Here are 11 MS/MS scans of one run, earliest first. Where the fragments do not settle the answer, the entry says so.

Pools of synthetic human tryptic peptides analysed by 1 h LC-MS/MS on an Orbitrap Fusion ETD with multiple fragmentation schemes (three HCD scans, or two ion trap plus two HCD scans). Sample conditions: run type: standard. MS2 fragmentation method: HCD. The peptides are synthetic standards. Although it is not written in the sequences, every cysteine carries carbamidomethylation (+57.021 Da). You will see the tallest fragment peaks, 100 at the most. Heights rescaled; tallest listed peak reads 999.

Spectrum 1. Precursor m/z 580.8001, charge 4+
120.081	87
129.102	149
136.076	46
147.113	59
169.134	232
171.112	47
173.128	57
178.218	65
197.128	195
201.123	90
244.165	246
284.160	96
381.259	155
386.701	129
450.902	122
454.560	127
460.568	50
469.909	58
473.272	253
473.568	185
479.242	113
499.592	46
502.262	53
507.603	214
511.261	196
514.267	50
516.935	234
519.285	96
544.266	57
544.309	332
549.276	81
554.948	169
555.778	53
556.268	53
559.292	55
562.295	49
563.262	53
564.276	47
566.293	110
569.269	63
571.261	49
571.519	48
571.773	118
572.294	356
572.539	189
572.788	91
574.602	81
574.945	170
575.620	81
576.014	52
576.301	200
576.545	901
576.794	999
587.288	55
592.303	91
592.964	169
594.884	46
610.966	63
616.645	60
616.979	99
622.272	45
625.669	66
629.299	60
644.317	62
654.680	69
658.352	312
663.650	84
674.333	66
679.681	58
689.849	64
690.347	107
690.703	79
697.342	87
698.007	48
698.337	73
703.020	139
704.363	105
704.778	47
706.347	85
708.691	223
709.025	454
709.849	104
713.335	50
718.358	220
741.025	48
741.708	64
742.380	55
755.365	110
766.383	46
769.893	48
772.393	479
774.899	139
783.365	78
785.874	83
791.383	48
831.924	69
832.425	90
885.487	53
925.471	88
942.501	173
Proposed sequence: PVSPAGSHKQQNFGLNNATQPK
Confidence: 0.99
Modifications: none
Mass error: -0.3 ppm
Bonds covered: 12 of 21
Order not shown by the fragments: P4-Q11, N12-F13, T19-Q20
Peak assignments: {"147.113": "y1", "244.165": "y2", "473.272": "y4", "544.309": "y5", "658.352": "y6", "772.393": "y7", "386.701": "y7(2+)", "885.487": "y8", "942.501": "y9", "679.681": "y19(3+)", "708.691": "y20(3+)", "741.708": "y21(3+)", "197.128": "b2", "284.160": "b3", "559.292": "b11(2+)", "689.849": "b13(2+)", "718.358": "b14(2+)", "479.242": "b14(3+)", "774.899": "b15(2+)", "516.935": "b15(3+)", "831.924": "b16(2+)", "554.948": "b16(3+)", "592.964": "b17(3+)", "616.645": "b18(3+)", "129.102": "y1-H2O", "755.365": "y7-NH3", "925.471": "y9-NH3", "709.849": "b14-NH3(2+)", "766.383": "b15-NH3(2+)", "169.134": "a2", "576.301": "precursor-H2O(4+)", "576.545": "precursor-NH3(4+)", "171.112": "int. GL", "120.081": "Imm-F", "576.794": "precursor-NH3(4+) iso1", "616.979": "b18(3+) iso1", "709.025": "y20(3+) iso1", "832.425": "b16(2+) iso1"}

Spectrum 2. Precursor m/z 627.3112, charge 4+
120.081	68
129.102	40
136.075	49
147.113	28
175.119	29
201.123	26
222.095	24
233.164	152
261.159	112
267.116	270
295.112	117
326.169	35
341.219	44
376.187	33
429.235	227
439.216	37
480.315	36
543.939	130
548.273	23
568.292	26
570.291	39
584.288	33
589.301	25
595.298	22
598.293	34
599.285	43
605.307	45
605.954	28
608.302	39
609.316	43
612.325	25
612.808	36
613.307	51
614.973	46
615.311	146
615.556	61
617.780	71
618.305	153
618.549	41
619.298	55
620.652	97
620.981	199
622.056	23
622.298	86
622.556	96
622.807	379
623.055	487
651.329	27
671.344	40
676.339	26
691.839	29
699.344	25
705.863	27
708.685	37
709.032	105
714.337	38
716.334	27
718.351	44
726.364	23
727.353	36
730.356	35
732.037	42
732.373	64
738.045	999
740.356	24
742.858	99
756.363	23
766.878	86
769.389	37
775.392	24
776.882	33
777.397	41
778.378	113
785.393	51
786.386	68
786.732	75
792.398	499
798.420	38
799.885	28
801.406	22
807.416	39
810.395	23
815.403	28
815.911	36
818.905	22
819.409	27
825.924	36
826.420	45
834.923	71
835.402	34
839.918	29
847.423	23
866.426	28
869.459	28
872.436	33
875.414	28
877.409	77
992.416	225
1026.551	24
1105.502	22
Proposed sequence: MYSLRPEPPNTGVSHLCPEPPK
Confidence: 0.99
Modifications: only the fixed ones
Mass error: +0.5 ppm
Bonds covered: 11 of 21
Order not shown by the fragments: P6-E7, N10-L16, C17-E19
Peak assignments: {"147.113": "y1", "341.219": "y3", "727.353": "y6", "718.351": "y13(2+)", "766.878": "y14(2+)", "815.403": "y15(2+)", "543.939": "y15(3+)", "619.298": "y17(3+)", "671.344": "y18(3+)", "709.032": "y19(3+)", "738.045": "y20(3+)", "792.398": "y21(3+)", "295.112": "b2", "651.329": "b5", "326.169": "b5(2+)", "877.409": "b7", "439.216": "b7(2+)", "129.102": "y1-H2O", "584.288": "b10-H2O(2+)", "756.363": "b14-H2O(2+)", "267.116": "a2", "622.807": "precursor-H2O(4+)", "623.055": "precursor-NH3(4+)", "201.123": "int. SL", "136.075": "Imm-Y", "815.911": "y15(2+) iso1"}

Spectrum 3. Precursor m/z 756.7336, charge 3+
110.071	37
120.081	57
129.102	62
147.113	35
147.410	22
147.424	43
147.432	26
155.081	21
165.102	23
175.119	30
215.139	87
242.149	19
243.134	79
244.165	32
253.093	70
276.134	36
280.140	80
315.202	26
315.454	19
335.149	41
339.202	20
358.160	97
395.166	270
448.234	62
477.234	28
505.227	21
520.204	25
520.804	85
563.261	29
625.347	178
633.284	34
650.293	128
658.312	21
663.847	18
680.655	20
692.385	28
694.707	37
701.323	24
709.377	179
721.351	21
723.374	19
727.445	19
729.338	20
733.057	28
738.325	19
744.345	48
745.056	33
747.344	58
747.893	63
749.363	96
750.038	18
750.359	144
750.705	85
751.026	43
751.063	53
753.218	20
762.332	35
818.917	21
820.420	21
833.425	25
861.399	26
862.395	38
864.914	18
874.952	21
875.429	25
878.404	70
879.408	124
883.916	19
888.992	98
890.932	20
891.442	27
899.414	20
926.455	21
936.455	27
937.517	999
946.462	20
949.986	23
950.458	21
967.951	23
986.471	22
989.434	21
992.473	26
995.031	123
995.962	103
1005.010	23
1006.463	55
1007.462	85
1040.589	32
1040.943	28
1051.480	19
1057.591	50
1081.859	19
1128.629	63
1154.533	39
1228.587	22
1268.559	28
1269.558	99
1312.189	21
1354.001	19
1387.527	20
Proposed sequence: AAHDPPALATAPDGTPPRLPFR
Confidence: 0.60
Peak assignments: {"175.119": "y1", "1040.589": "y9", "520.804": "y9(2+)", "888.992": "y17(2+)", "937.517": "y18(2+)", "995.031": "y19(2+)", "709.377": "y20(3+)", "733.057": "y21(3+)", "280.140": "b3", "395.166": "b4", "1228.587": "b13", "751.063": "precursor-NH3(3+)", "110.071": "Imm-H", "120.081": "Imm-F"}

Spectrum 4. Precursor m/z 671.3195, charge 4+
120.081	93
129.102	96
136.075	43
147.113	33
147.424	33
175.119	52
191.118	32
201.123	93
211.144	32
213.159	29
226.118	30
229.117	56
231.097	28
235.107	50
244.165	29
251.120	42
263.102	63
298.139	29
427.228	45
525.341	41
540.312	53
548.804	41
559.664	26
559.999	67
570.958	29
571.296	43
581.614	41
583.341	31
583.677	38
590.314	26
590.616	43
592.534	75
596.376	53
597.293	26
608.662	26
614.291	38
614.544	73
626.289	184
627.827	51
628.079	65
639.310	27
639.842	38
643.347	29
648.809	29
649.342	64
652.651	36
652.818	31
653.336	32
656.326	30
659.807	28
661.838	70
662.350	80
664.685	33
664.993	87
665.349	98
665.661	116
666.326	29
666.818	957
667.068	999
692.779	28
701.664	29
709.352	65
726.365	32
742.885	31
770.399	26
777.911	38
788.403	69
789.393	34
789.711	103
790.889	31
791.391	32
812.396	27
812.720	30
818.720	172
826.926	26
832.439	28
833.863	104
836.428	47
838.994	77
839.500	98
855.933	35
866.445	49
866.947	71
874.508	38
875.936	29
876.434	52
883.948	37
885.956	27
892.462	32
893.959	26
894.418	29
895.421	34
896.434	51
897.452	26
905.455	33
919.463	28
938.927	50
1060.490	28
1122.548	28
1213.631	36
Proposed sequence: EVSPQKHPLMSEASEHWEEYLR
Confidence: 0.90
Modifications: none
Mass error: -2.1 ppm
Bonds covered: 8 of 21
Order not shown by the fragments: E1-V2, P4-H7, P8-L9, M10-H16, E19-L21
Peak assignments: {"175.119": "y1", "709.352": "y5", "895.421": "y6", "833.863": "y13(2+)", "938.927": "y15(2+)", "626.289": "y15(3+)", "789.711": "y19(3+)", "592.534": "y19(4+)", "818.720": "y20(3+)", "614.291": "y20(4+)", "229.117": "b2", "894.418": "b16(2+)", "701.664": "b18(3+)", "298.139": "b3-H2O", "788.403": "b7-H2O", "789.393": "b7-NH3", "201.123": "a2", "666.818": "precursor-H2O(4+)", "667.068": "precursor-NH3(4+)", "211.144": "int. PL", "226.118": "int. PQ", "136.075": "Imm-Y", "614.544": "y20(4+) iso1"}

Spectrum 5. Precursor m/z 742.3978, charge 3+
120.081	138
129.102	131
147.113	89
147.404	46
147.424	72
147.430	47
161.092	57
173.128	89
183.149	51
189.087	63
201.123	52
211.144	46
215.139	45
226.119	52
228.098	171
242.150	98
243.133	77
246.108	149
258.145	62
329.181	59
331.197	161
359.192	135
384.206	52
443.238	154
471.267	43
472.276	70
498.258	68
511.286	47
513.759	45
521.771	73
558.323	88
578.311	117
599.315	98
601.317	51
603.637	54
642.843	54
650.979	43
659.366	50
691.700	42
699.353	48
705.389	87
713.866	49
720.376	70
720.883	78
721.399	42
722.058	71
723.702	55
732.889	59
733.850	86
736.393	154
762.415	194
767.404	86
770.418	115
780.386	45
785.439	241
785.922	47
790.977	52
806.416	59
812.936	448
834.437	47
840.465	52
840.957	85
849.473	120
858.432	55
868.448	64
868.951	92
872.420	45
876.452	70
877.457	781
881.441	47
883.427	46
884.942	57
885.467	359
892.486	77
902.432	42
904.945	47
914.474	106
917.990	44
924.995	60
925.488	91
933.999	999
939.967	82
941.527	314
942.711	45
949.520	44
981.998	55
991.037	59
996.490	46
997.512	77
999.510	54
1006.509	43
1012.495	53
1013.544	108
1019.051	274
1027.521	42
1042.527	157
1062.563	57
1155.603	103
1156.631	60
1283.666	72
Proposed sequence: TSGLLETNFTASARTTGSGLLK
Confidence: 0.90
Modifications: none
Mass error: +0.7 ppm
Bonds covered: 9 of 21
Order not shown by the fragments: F9-L21
Peak assignments: {"147.113": "y1", "705.389": "y14(2+)", "762.415": "y15(2+)", "812.936": "y16(2+)", "877.457": "y17(2+)", "933.999": "y18(2+)", "1019.051": "y20(2+)", "1062.563": "y21(2+)", "189.087": "b2", "246.108": "b3", "359.192": "b4", "472.276": "b5", "601.317": "b6", "129.102": "y1-H2O", "868.448": "y17-H2O(2+)", "868.951": "y17-NH3(2+)", "924.995": "y18-H2O(2+)", "925.488": "y18-NH3(2+)", "228.098": "b3-H2O", "161.092": "a2", "331.197": "a4", "736.393": "precursor-H2O(3+)", "215.139": "int. LE-CO", "243.133": "int. LE", "258.145": "int. SGL", "120.081": "Imm-F"}

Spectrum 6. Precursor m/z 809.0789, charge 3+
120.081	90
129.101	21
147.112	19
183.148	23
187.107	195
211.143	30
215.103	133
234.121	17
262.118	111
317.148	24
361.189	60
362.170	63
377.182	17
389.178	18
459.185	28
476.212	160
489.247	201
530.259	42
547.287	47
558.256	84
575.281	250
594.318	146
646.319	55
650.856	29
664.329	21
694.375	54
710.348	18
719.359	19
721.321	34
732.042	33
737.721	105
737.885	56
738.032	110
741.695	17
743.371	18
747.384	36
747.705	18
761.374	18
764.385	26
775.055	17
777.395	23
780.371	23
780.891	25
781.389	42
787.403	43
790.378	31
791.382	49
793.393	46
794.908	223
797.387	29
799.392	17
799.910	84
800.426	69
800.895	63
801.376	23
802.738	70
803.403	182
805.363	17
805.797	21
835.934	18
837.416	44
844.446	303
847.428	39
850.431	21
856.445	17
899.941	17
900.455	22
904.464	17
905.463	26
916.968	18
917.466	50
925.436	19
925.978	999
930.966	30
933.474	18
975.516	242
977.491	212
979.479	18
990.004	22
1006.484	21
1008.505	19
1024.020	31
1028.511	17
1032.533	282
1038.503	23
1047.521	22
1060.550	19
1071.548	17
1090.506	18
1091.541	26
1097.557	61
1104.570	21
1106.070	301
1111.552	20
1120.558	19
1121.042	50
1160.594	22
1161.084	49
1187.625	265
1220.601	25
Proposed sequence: DVFNVYVNSSIPIPSSNSTEKK
Confidence: 0.99
Modifications: none
Mass error: -1.0 ppm
Bonds covered: 13 of 21
Order not shown by the fragments: D1-V2, P12-I13, P14-S15, S16-K21
Peak assignments: {"147.112": "y1", "793.393": "y7", "977.491": "y9", "489.247": "y9(2+)", "1187.625": "y11", "594.318": "y11(2+)", "650.856": "y12(2+)", "694.375": "y13(2+)", "737.885": "y14(2+)", "794.908": "y15(2+)", "844.446": "y16(2+)", "925.978": "y17(2+)", "975.516": "y18(2+)", "1032.533": "y19(2+)", "1106.070": "y20(2+)", "215.103": "b2", "362.170": "b3", "476.212": "b4", "575.281": "b5", "837.416": "b7", "1038.503": "b9", "129.101": "y1-H2O", "835.934": "y16-NH3(2+)", "916.968": "y17-H2O(2+)", "917.466": "y17-NH3(2+)", "1024.020": "y19-NH3(2+)", "1097.557": "y20-NH3(2+)", "459.185": "b4-NH3", "558.256": "b5-NH3", "721.321": "b6-NH3", "1220.601": "b11-H2O", "187.107": "a2", "547.287": "a5", "803.403": "precursor-NH3(3+)", "183.148": "int. IP-CO", "211.143": "int. IP", "234.121": "int. FN-CO", "262.118": "int. FN", "361.189": "int. VFN", "377.182": "int. NVY", "120.081": "Imm-F"}

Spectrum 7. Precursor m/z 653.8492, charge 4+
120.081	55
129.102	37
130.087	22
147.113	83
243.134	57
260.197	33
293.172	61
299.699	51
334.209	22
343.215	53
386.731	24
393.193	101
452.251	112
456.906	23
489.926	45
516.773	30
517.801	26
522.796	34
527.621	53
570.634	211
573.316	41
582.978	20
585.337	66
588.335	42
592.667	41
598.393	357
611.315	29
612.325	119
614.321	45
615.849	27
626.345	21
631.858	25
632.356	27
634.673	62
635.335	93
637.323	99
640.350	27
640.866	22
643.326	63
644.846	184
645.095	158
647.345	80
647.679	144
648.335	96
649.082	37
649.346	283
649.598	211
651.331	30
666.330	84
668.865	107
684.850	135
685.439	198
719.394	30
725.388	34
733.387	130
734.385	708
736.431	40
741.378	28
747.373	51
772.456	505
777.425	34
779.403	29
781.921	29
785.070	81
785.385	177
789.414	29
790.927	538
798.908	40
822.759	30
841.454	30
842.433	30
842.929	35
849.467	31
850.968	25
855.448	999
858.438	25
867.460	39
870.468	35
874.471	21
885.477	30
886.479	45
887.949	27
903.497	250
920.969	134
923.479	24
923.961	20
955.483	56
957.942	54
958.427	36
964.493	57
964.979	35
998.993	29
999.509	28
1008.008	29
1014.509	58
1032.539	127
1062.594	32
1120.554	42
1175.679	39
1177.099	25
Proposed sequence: FPHKEKPDLEFVLEMSSPQLIK
Confidence: 0.99
Modifications: none
Mass error: -1.6 ppm
Bonds covered: 12 of 21
Order not shown by the fragments: F1-K6, P7-E10, P18-Q19
Peak assignments: {"147.113": "y1", "260.197": "y2", "598.393": "y5", "299.699": "y5(2+)", "343.215": "y6(2+)", "772.456": "y7", "386.731": "y7(2+)", "903.497": "y8", "452.251": "y8(2+)", "1032.539": "y9", "516.773": "y9(2+)", "573.316": "y10(2+)", "923.479": "y16(2+)", "611.315": "b10(2+)", "684.850": "b11(2+)", "456.906": "b11(3+)", "734.385": "b12(2+)", "489.926": "b12(3+)", "790.927": "b13(2+)", "527.621": "b13(3+)", "855.448": "b14(2+)", "570.634": "b14(3+)", "920.969": "b15(2+)", "614.321": "b15(3+)", "964.493": "b16(2+)", "643.326": "b16(3+)", "1008.008": "b17(2+)", "1120.554": "b19(2+)", "747.373": "b19(3+)", "1177.099": "b20(2+)", "785.070": "b20(3+)", "822.759": "b21(3+)", "129.102": "y1-H2O", "130.087": "y1-NH3", "334.209": "y6-H2O(2+)", "885.477": "y8-H2O", "886.479": "y8-NH3", "781.921": "b13-H2O(2+)", "955.483": "b16-H2O(2+)", "998.993": "b17-H2O(2+)", "649.346": "precursor-H2O(4+)", "649.598": "precursor-NH3(4+)", "243.134": "int. LE", "120.081": "Imm-F"}

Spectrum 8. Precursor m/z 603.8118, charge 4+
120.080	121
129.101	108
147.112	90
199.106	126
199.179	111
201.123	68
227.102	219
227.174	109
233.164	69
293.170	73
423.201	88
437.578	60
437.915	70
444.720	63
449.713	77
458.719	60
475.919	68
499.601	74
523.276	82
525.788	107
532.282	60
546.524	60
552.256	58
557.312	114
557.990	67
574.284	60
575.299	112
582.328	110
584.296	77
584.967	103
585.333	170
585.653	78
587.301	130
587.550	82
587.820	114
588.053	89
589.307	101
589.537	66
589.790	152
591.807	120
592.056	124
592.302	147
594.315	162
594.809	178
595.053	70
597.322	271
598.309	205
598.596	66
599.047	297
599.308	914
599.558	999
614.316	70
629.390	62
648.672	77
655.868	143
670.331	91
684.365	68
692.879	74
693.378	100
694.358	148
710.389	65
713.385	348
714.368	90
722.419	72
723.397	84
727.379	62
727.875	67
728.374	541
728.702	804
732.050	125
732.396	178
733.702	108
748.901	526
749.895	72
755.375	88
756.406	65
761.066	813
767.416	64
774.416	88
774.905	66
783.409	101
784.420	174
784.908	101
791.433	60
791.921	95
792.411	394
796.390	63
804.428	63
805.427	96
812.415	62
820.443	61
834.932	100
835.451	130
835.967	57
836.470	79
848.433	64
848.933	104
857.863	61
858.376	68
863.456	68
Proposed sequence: MSIHFQTAADFIHRALSQPGGK
Confidence: 0.99
Modifications: none
Mass error: +0.5 ppm
Bonds covered: 12 of 21
Order not shown by the fragments: F5-Q6, H13-G21
Peak assignments: {"147.112": "y1", "525.788": "y10(2+)", "582.328": "y11(2+)", "655.868": "y12(2+)", "437.578": "y12(3+)", "713.385": "y13(2+)", "475.919": "y13(3+)", "748.901": "y14(2+)", "499.601": "y14(3+)", "784.420": "y15(2+)", "523.276": "y15(3+)", "834.932": "y16(2+)", "648.672": "y18(3+)", "694.358": "y19(3+)", "732.050": "y20(3+)", "761.066": "y21(3+)", "423.201": "b7(2+)", "458.719": "b8(2+)", "129.101": "y1-H2O", "449.713": "b8-H2O(2+)", "599.308": "precursor-H2O(4+)", "599.558": "precursor-NH3(4+)", "120.080": "Imm-F", "437.915": "y12(3+) iso1"}

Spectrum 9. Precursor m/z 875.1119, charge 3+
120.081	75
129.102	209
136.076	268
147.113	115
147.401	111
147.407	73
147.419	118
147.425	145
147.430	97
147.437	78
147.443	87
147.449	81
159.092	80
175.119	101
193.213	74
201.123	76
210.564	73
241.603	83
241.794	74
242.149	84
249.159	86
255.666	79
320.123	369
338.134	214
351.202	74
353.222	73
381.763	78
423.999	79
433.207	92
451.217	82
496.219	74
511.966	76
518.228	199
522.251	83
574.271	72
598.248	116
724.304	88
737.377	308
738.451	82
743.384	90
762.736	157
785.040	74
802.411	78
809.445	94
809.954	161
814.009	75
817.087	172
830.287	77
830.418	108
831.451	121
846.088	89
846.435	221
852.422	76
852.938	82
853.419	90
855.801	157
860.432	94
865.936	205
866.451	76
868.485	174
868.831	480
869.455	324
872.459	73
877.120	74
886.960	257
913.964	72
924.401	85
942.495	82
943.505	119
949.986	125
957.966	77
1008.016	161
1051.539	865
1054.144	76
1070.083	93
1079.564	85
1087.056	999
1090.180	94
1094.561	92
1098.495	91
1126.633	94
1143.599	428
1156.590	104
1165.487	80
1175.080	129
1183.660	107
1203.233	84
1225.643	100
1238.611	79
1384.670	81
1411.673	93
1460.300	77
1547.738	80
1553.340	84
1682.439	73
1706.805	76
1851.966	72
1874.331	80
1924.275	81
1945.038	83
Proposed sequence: SSYLASEILWGHRFEPVVFEEK
Confidence: 0.90
Modifications: none
Mass error: +0.8 ppm
Bonds covered: 10 of 21
Order not shown by the fragments: G11-E21
Peak assignments: {"147.113": "y1", "737.377": "y12(2+)", "830.418": "y13(2+)", "886.960": "y14(2+)", "943.505": "y15(2+)", "1008.016": "y16(2+)", "1051.539": "y17(2+)", "1087.056": "y18(2+)", "1143.599": "y19(2+)", "762.736": "y19(3+)", "817.087": "y20(3+)", "338.134": "b3", "451.217": "b4", "522.251": "b5", "129.102": "y1-H2O", "320.123": "b3-H2O", "433.207": "b4-H2O", "120.081": "Imm-F", "136.076": "Imm-Y", "159.092": "Imm-W"}

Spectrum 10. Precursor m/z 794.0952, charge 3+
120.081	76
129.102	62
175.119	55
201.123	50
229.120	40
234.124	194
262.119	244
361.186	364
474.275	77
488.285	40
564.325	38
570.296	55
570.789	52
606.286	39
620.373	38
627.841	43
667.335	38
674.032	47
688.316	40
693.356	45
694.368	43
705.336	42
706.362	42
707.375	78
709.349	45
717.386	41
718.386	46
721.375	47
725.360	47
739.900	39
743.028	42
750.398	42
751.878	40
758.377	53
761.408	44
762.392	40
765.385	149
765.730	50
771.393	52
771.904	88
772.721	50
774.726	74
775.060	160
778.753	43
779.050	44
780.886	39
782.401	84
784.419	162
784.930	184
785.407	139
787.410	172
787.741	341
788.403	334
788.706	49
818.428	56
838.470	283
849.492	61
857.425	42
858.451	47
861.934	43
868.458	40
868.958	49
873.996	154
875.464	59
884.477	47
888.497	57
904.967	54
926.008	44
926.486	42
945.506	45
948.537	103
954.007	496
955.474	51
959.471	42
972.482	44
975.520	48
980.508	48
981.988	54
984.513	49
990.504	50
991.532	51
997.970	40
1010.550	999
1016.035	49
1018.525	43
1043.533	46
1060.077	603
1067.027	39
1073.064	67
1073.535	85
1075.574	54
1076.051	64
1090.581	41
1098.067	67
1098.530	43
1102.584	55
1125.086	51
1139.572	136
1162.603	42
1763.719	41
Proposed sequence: NFVICAPTGSGKTVVFELAITR
Confidence: 0.90
Modifications: only the fixed ones
Mass error: +0.7 ppm
Bonds covered: 9 of 21
Order not shown by the fragments: N1-F2, P7-T13, F16-T21
Peak assignments: {"175.119": "y1", "849.492": "y7", "948.537": "y8", "838.470": "y16(2+)", "873.996": "y17(2+)", "954.007": "y18(2+)", "1010.550": "y19(2+)", "674.032": "y19(3+)", "1060.077": "y20(2+)", "262.119": "b2", "361.186": "b3", "474.275": "b4", "705.336": "b6", "667.335": "b13(2+)", "945.506": "y18-NH3(2+)", "1125.086": "y21-NH3(2+)", "688.316": "b6-NH3", "234.124": "a2", "201.123": "int. TV", "120.081": "Imm-F"}

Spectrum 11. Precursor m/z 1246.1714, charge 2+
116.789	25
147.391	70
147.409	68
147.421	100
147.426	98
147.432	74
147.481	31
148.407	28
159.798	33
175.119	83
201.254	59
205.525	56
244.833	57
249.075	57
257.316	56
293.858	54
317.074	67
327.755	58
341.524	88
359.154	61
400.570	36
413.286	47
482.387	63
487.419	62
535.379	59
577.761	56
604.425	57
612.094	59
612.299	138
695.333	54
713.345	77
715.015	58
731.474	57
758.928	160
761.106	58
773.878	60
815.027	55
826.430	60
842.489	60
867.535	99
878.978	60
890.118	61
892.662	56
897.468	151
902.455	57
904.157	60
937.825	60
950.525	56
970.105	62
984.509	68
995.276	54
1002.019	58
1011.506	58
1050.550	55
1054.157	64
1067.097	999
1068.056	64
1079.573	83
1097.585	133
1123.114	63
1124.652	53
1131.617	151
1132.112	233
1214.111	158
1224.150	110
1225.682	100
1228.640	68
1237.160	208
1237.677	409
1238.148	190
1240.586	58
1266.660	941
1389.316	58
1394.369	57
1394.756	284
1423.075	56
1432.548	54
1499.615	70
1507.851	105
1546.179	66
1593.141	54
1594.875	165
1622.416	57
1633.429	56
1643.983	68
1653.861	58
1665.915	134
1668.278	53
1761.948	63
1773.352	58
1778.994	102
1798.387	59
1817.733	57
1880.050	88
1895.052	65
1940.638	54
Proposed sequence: TQEPGVTLASLKPWTQYAVFVR
Confidence: 0.90
Modifications: none
Mass error: +0.5 ppm
Bonds covered: 10 of 21
Order not shown by the fragments: T1-Q2, P4-V6, P13-V21
Peak assignments: {"175.119": "y1", "1266.660": "y10", "1394.756": "y11", "1507.851": "y12", "1594.875": "y13", "1665.915": "y14", "1778.994": "y15", "1880.050": "y16", "1067.097": "y19(2+)", "1131.617": "y20(2+)", "359.154": "b3", "612.299": "b6", "713.345": "b7", "826.430": "b8", "897.468": "b9", "984.509": "b10", "1097.585": "b11", "1225.682": "b12", "1123.114": "y20-NH3(2+)", "695.333": "b7-H2O", "1079.573": "b11-H2O", "1237.160": "precursor-H2O(2+)", "1132.112": "y20(2+) iso1"}